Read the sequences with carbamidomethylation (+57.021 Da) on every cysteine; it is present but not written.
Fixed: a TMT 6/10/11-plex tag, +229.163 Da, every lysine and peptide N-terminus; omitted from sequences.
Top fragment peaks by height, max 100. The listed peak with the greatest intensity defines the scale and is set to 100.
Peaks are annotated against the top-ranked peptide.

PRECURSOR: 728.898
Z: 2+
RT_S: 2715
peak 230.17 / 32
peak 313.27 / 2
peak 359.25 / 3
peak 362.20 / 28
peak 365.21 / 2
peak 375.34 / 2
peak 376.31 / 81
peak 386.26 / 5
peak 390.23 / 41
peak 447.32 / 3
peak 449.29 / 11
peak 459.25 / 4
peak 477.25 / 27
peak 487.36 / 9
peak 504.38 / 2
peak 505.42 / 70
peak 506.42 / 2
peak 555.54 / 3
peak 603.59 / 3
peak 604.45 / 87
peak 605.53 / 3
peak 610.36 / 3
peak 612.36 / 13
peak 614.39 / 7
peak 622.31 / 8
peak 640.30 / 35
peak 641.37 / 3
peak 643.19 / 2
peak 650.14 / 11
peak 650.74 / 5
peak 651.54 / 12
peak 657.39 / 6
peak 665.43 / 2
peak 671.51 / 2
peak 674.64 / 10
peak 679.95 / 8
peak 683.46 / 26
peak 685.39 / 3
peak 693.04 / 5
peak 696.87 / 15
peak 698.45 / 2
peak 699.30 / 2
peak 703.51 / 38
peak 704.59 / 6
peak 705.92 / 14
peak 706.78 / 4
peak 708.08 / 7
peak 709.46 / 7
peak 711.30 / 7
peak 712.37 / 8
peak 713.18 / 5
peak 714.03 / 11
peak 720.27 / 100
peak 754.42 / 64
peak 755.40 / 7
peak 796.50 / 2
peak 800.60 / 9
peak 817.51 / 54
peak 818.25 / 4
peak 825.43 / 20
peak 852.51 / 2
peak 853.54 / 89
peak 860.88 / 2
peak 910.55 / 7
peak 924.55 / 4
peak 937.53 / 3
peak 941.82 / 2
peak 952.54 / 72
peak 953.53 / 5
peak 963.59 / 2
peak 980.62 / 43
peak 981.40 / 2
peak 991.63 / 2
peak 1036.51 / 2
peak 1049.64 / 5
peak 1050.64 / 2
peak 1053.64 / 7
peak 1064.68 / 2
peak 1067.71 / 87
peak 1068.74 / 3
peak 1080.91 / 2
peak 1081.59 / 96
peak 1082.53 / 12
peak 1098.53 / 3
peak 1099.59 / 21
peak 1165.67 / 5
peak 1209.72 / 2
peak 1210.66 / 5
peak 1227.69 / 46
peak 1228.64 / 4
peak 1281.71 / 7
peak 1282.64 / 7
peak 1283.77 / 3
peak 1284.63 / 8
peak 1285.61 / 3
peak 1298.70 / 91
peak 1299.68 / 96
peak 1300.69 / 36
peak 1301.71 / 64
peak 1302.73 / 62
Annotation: [(376.31, "y1"), (505.42, "y2"), (604.45, "y3"), (703.51, "y4"), (817.51, "y5"), (980.62, "y6"), (1067.71, "y7"), (390.23, "b1"), (477.25, "b2"), (640.30, "b3"), (754.42, "b4"), (853.54, "b5"), (952.54, "b6"), (1081.59, "b7"), (359.25, "y1-NH3"), (487.36, "y2-H2O"), (800.60, "y5-NH3"), (963.59, "y6-NH3"), (1049.64, "y7-H2O"), (459.25, "b2-H2O"), (622.31, "b3-H2O"), (362.20, "a1"), (449.29, "a2"), (612.36, "a3"), (825.43, "a5"), (924.55, "a6"), (720.27, "precursor-H2O++"), (506.42, "y2 isotope"), (605.53, "y3 isotope"), (641.37, "b3 isotope"), (704.59, "y4 isotope"), (755.40, "b4 isotope"), (953.53, "b6 isotope"), (1068.74, "y7 isotope"), (1082.53, "b7 isotope")]
Potential peptides:
1. CSYNVVEK - confident
Mods: only the fixed ones | Molecular formula: C58[13C]8H107N13[15N]2O19S | Theoretical neutral mass: 1455.7797 Da | Explained intensity: 61% | Backbone bonds with an ion: 7 of 7 | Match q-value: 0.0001 | Protein match: F-box only protein 30 (FBXO30, Q8TB52) | Observed mass: 1455.781 Da | Order taken from the database: none

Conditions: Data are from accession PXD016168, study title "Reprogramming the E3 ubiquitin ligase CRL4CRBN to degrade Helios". Sample species: Homo sapiens. The sample: run type: fraction series; strain: Jurkat; material: cells; health: T-cell acute lymphoblastic leukemia cell line; time: 4 hours; tmt channels: vehicle (DMSO) x3, ALV1 1 µM, ALV2 1 µM; fraction: 8. Peptides were generated by digestion with trypsin. MS instrument: Orbitrap Fusion Lumos | fragmentation: CID. Fragment m/z values are accurate only to about 0.5.